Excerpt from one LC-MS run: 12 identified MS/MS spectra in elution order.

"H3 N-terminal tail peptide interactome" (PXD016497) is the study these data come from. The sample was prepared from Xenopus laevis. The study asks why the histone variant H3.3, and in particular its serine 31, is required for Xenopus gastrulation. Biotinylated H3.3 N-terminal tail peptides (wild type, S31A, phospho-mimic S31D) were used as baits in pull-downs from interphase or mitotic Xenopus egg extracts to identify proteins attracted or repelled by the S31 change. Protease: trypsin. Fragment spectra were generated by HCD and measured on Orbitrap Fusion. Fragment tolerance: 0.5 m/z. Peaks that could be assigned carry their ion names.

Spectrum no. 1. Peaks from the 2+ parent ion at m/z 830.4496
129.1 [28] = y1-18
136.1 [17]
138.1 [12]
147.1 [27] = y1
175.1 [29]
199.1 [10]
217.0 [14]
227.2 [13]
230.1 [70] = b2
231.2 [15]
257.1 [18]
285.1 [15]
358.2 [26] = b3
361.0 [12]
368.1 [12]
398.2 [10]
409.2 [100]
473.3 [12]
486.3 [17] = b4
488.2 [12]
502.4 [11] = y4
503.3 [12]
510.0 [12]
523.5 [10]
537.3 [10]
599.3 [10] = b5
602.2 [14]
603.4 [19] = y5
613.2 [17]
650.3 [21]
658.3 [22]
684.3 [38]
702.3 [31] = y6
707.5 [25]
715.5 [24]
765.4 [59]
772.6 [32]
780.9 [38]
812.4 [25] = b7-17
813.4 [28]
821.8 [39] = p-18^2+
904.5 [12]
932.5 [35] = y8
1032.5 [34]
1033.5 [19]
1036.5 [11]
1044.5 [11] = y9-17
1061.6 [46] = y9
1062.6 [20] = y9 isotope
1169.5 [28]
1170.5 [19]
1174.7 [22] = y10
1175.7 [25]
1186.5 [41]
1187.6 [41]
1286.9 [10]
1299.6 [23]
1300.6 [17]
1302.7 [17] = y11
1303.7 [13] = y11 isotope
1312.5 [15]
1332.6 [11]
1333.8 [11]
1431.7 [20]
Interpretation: TQQQIETEVTNIKK
P(correct): 99%
Competing matches: nothing close
Precursor error: +0.4 ppm; Cleavages seen: 9 of 13; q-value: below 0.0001

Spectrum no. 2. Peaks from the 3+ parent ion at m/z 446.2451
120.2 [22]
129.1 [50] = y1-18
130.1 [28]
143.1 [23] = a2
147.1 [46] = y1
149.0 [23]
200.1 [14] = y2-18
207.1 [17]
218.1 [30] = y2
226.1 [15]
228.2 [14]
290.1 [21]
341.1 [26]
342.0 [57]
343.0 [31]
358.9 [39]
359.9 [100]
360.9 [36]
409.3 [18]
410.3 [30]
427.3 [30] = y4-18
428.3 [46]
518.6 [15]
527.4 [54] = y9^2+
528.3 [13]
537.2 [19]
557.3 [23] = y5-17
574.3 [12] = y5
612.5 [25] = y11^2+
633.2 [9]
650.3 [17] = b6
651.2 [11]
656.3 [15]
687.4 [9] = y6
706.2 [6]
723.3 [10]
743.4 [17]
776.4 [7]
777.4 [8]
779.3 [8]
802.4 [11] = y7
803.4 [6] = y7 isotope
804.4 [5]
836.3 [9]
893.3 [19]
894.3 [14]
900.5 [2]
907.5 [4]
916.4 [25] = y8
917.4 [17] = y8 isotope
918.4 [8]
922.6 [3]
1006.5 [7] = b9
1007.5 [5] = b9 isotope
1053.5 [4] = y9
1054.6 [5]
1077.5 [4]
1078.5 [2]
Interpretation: IGIHNDLENLAK
P(correct): 99%
Competing matches: nothing close
Precursor error: -0.9 ppm; Cleavages seen: 9 of 11; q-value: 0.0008

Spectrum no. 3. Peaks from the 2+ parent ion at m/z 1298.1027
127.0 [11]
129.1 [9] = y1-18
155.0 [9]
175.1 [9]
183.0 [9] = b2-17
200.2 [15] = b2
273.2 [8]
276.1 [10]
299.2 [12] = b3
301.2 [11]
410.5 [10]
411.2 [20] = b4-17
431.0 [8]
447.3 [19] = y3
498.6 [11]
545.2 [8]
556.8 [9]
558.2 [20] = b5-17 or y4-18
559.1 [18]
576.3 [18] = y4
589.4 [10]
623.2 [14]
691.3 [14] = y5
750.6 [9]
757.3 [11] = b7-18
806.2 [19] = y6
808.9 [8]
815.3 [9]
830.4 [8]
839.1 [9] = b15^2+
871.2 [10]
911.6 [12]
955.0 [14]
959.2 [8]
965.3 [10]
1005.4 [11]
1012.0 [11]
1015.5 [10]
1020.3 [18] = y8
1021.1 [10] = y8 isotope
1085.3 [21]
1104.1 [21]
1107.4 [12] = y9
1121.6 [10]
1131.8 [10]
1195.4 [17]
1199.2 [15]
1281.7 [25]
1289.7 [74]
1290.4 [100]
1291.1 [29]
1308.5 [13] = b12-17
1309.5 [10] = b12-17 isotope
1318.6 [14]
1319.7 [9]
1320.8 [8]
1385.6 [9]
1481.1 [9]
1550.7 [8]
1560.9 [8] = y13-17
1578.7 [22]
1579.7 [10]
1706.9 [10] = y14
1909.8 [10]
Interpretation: QAVEFLSNEGHIYSTIDDEHYK
P(correct): 90%
Competing matches: nothing close
Precursor error: -0.6 ppm; Cleavages seen: 10 of 21; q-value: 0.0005

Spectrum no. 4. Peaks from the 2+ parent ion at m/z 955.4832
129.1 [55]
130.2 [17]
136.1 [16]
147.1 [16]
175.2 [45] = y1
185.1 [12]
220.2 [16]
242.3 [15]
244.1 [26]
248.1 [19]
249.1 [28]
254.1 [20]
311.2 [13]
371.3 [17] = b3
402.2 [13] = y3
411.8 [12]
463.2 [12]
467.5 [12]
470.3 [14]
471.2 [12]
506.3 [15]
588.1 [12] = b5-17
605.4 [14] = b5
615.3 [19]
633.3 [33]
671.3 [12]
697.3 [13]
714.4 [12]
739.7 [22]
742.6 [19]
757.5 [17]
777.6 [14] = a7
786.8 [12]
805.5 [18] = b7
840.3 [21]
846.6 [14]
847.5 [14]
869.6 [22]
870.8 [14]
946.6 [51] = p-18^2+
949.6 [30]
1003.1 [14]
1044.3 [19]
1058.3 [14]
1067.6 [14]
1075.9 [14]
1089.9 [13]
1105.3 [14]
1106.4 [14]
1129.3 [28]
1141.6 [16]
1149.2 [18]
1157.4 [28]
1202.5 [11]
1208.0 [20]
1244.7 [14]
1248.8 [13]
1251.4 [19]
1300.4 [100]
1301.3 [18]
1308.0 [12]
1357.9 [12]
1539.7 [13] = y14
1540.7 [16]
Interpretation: VRDFSSIIQTCSGNVQR
P(correct): 90%
Competing matches: nothing close
Precursor error: +2.2 ppm; Cleavages seen: 5 of 16; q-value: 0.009

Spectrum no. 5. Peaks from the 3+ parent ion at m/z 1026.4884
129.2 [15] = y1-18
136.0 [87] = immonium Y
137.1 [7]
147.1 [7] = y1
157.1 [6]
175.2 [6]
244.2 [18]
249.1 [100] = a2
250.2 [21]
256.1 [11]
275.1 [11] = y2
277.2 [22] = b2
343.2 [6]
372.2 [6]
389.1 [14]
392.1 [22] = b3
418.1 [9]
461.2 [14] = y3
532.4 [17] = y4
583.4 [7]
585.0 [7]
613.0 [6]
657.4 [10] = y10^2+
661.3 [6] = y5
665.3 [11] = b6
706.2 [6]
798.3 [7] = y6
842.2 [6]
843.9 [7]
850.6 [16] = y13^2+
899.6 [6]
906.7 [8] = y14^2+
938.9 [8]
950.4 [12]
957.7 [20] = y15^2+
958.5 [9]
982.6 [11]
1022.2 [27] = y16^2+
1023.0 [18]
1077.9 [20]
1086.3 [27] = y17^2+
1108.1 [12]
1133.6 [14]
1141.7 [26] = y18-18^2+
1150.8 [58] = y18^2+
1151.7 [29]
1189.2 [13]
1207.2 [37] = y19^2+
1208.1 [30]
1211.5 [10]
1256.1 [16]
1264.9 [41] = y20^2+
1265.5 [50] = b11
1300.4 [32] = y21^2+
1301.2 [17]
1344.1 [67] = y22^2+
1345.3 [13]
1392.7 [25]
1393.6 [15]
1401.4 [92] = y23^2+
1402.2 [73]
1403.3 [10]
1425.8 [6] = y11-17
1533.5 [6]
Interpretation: YIDSADLEQETLQEEPVRYHEAWQK
P(correct): 99%
Competing matches: nothing close
Precursor error: +0.6 ppm; Cleavages seen: 18 of 24; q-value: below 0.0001

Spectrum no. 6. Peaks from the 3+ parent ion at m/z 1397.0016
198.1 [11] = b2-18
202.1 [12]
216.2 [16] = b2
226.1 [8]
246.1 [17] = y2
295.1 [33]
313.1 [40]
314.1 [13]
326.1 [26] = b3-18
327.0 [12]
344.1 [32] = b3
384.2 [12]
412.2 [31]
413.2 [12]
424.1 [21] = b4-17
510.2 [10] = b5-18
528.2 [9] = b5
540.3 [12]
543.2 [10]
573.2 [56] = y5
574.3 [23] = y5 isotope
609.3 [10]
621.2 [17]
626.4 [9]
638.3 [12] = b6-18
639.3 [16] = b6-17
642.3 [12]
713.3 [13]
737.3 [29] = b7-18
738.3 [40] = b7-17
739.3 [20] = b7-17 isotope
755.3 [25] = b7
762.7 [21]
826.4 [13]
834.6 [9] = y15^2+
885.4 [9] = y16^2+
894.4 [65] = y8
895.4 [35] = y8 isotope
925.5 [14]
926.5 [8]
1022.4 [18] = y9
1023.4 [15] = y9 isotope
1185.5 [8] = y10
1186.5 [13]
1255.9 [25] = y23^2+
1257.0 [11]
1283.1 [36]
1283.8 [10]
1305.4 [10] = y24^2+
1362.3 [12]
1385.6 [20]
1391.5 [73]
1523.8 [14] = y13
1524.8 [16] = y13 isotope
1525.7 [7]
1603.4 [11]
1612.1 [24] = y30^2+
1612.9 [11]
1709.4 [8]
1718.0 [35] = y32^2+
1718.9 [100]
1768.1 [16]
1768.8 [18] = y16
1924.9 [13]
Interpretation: QSQPSQVPDTTQVALVSSTSESYTGSPQIYQPSHPTEAR
P(correct): 90%
Competing matches: nothing close
Precursor error: -1.3 ppm; Cleavages seen: 15 of 38; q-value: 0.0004

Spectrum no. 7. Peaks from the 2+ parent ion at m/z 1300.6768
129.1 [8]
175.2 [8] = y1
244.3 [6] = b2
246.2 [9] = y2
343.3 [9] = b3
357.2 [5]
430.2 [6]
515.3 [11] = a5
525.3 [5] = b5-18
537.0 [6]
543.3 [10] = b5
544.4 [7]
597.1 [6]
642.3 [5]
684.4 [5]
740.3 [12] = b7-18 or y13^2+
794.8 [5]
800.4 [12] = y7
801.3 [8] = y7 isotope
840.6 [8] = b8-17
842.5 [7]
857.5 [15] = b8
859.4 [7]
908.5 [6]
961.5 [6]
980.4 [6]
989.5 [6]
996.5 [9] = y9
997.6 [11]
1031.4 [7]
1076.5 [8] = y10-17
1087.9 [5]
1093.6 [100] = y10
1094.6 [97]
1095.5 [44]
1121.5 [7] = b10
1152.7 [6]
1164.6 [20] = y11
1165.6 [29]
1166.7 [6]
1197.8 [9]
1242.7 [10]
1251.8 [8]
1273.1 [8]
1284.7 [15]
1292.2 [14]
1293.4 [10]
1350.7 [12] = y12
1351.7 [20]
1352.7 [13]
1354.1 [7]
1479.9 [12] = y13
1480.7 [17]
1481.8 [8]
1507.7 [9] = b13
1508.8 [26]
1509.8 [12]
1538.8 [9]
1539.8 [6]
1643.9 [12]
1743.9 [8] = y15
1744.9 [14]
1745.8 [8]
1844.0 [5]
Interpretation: KDVSINTVTYEWAPPVQNQALAR
P(correct): 99%
Competing matches: nothing close
Precursor error: -0.2 ppm; Cleavages seen: 12 of 22; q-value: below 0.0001

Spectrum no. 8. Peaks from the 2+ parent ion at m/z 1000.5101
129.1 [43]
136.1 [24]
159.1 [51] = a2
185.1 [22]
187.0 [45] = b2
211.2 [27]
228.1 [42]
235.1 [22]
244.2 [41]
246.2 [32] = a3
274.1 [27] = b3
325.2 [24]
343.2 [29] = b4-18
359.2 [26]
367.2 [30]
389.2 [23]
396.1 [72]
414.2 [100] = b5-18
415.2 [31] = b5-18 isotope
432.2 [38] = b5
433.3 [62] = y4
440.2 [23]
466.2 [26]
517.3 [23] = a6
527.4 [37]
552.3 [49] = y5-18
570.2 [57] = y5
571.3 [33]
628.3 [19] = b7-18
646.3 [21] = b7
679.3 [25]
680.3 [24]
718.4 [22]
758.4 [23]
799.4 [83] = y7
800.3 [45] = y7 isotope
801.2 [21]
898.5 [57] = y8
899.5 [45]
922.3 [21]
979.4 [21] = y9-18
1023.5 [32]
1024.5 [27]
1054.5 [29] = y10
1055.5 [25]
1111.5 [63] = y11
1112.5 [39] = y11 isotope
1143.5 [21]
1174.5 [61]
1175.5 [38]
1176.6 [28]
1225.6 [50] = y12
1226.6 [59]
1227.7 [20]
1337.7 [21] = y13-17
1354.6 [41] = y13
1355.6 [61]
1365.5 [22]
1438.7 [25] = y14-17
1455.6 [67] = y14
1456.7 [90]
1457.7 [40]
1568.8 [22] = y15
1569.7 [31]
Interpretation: SVSSALTENGGVVTQHPLGF
P(correct): 99%
Competing matches: nothing close
Precursor error: +2.3 ppm; Cleavages seen: 12 of 19; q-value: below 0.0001

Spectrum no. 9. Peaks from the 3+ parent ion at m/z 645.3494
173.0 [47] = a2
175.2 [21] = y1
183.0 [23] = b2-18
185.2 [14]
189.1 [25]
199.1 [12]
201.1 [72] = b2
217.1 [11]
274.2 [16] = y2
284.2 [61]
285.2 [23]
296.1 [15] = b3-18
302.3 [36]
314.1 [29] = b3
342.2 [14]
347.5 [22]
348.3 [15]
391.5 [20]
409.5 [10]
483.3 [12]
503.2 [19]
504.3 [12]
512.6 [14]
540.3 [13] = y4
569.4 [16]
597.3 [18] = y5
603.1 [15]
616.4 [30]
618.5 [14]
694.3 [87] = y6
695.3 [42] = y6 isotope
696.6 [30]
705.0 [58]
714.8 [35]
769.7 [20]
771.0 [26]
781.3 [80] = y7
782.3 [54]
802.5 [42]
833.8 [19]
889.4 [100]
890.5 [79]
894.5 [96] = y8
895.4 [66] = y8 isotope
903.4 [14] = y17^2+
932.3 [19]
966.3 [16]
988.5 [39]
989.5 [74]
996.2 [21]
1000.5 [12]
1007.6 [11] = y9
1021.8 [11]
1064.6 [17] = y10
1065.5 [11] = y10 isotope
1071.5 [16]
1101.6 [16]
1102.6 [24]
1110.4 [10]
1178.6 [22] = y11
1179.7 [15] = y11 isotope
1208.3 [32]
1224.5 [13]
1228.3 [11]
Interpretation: EALLDTLNGILSPGHEVR
P(correct): 99%
Competing matches: nothing close
Precursor error: -0.3 ppm; Cleavages seen: 13 of 17; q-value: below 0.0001

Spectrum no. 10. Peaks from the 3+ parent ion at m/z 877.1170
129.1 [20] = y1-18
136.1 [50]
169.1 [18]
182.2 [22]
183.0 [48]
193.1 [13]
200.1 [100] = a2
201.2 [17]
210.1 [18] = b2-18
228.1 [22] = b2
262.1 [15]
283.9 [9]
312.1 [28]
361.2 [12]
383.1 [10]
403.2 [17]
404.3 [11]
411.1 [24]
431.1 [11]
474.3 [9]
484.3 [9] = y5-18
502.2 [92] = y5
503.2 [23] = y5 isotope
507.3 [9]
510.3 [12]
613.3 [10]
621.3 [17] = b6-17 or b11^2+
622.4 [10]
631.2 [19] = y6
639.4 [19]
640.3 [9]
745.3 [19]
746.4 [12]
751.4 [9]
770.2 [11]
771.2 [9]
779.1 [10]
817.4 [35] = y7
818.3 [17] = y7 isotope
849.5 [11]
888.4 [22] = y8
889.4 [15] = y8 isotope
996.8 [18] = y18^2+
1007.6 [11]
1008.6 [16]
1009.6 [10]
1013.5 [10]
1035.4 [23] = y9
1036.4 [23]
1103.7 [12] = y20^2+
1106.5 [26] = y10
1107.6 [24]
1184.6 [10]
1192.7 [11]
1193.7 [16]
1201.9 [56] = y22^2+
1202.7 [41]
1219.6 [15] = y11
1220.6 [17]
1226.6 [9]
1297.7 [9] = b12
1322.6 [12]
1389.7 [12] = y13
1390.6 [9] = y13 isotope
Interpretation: QVPVDVVEMKDGIIAFAWEPNGSK
P(correct): 98%
Competing matches: nothing close
Precursor error: +1.3 ppm; Cleavages seen: 12 of 23; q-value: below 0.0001

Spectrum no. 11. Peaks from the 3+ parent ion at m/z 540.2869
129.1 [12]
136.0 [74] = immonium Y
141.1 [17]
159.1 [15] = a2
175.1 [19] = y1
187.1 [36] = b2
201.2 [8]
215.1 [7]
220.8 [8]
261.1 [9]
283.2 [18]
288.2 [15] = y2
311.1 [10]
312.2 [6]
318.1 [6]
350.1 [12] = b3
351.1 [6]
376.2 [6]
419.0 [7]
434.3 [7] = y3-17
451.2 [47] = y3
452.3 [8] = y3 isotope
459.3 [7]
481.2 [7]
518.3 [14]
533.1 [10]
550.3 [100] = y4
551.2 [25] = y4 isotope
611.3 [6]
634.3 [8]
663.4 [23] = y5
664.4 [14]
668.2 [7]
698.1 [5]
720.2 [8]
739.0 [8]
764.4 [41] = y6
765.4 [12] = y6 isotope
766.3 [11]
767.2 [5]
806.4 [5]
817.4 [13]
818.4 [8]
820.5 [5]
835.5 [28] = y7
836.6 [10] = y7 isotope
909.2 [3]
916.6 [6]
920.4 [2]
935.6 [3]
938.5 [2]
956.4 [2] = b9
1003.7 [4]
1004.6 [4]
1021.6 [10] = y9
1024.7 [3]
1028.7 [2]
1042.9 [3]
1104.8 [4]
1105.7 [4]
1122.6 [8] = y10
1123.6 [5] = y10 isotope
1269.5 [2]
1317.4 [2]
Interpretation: ADYFTSVATIVYLR
P(correct): 99%
Competing matches: nothing close
Precursor error: -0.9 ppm; Cleavages seen: 11 of 13; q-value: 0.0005

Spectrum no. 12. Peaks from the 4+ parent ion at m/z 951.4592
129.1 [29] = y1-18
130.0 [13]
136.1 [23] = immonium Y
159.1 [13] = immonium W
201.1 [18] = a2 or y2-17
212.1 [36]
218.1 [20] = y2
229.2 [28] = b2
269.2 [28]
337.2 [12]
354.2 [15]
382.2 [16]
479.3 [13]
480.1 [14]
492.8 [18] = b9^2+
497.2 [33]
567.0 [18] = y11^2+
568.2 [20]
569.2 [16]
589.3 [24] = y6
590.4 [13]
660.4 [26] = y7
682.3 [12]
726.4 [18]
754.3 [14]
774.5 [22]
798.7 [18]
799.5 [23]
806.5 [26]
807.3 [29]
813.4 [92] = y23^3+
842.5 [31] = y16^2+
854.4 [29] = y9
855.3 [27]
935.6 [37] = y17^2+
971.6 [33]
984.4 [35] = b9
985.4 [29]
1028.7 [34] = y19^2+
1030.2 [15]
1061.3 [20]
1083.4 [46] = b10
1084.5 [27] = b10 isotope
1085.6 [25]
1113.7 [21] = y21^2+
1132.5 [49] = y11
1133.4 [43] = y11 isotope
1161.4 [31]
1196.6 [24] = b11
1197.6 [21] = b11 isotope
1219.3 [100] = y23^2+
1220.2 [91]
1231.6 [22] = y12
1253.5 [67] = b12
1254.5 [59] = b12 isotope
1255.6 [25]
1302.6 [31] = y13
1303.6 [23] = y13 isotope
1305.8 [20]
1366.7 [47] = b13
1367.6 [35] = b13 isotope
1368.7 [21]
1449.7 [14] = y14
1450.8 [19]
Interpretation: VEMEDAHTAVIGLPNGLDAWSFFAVYDGHAGSQVAK
P(correct): 99%
Competing matches: nothing close
Precursor error: -0.5 ppm; Cleavages seen: 18 of 35; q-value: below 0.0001